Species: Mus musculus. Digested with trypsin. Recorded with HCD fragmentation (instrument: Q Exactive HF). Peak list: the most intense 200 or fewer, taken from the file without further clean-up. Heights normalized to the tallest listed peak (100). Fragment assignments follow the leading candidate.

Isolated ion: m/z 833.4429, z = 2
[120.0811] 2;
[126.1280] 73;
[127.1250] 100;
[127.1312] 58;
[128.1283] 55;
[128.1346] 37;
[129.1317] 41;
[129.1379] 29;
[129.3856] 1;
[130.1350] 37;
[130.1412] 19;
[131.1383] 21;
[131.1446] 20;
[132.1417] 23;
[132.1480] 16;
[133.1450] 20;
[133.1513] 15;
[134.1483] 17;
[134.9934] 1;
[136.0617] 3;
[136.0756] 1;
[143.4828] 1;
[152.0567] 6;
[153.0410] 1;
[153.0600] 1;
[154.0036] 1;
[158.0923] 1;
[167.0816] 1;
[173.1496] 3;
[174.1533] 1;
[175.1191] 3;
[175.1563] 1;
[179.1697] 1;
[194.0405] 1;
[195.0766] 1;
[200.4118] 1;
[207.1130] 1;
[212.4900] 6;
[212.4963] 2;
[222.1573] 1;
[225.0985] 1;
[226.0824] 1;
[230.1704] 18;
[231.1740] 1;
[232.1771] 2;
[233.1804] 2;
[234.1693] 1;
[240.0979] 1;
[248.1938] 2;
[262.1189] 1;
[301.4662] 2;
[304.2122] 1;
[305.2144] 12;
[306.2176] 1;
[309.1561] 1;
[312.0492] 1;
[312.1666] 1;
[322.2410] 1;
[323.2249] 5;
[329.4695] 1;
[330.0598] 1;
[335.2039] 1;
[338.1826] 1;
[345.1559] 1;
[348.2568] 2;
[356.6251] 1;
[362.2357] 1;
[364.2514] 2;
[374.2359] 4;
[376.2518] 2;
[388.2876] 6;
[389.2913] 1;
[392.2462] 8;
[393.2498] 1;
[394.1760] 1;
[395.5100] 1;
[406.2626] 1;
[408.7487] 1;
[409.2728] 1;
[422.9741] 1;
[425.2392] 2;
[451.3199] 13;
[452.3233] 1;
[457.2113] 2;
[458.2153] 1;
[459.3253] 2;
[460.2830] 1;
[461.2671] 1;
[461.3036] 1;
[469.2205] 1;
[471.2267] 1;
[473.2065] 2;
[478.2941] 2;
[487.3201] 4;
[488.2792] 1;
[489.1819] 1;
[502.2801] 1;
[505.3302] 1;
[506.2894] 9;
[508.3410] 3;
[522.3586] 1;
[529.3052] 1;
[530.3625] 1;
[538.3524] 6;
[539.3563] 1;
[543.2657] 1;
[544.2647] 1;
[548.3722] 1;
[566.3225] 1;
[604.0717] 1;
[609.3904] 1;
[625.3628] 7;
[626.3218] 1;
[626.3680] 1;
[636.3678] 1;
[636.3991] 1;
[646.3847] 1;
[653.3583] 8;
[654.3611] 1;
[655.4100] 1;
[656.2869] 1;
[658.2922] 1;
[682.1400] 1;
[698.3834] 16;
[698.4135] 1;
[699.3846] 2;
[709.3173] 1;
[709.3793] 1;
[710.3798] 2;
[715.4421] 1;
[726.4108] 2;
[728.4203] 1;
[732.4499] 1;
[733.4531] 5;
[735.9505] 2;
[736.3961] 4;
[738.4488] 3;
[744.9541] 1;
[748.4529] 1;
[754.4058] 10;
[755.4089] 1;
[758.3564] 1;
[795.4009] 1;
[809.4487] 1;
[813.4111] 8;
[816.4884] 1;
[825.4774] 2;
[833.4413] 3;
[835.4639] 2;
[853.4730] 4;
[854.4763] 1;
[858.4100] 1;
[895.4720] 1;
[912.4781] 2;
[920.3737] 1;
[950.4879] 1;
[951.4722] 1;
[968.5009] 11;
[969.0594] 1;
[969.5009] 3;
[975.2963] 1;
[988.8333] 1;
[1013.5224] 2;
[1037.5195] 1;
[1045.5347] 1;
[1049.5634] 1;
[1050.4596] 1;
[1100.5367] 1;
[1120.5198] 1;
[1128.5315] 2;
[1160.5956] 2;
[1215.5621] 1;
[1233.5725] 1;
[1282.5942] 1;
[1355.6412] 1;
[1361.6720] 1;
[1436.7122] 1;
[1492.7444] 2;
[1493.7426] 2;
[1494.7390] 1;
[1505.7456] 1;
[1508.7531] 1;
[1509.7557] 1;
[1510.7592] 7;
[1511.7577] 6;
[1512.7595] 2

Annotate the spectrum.
120.0811 -> immonium F | 126.1280 -> tag reporter | 127.1250 -> tag reporter | 127.1312 -> tag reporter | 128.1283 -> tag reporter | 128.1346 -> tag reporter | 129.1317 -> tag reporter | 129.1379 -> tag reporter | 130.1350 -> tag reporter | 130.1412 -> tag reporter | 131.1383 -> tag reporter | 131.1446 -> tag reporter | 132.1417 -> tag reporter | 132.1480 -> tag reporter | 133.1450 -> tag reporter | 133.1513 -> tag reporter | 134.1483 -> tag reporter | 262.1189 -> internal NF | 305.2144 -> whole tag | 306.2176 -> whole tag isotope | 364.2514 -> a1 | 392.2462 -> b1 | 393.2498 -> b1 isotope | 451.3199 -> y1 | 452.3233 -> y1 isotope | 478.2941 -> a2 | 488.2792 -> b2-H2O | 506.2894 -> b2 | 538.3524 -> y2 | 539.3563 -> y2 isotope | 625.3628 -> a3 | 626.3680 -> a3 isotope | 653.3583 -> b3 | 654.3611 -> b3 isotope | 698.3834 -> y3 | 699.3846 -> y3 isotope | 726.4108 -> a4 | 736.3961 -> b4-H2O | 754.4058 -> b4 | 755.4089 -> b4 isotope | 795.4009 -> y4-H2O | 813.4111 -> y4 | 825.4774 -> a5 | 833.4413 -> p 2+ | 835.4639 -> b5-H2O | 853.4730 -> b5 | 854.4763 -> b5 isotope | 912.4781 -> y5 | 950.4879 -> b6-H2O | 951.4722 -> b6-NH3 | 968.5009 -> b6 | 969.5009 -> b6 isotope | 1013.5224 -> y6 | 1100.5367 -> a7 | 1128.5315 -> b7 | 1160.5956 -> y7 | 1215.5621 -> b8

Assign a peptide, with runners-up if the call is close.
  (+304.21)-SNFTVDC(+57.02)SK(+304.21) (firm)

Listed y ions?
y1, y2, y3, y4, y5, y6 and y7.

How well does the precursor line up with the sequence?
m/z calculated: 833.4417. Resulting error: +1.4 ppm.

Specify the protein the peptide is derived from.
Filamin-A (Flna, Q8BTM8), residues 2576 to 2584.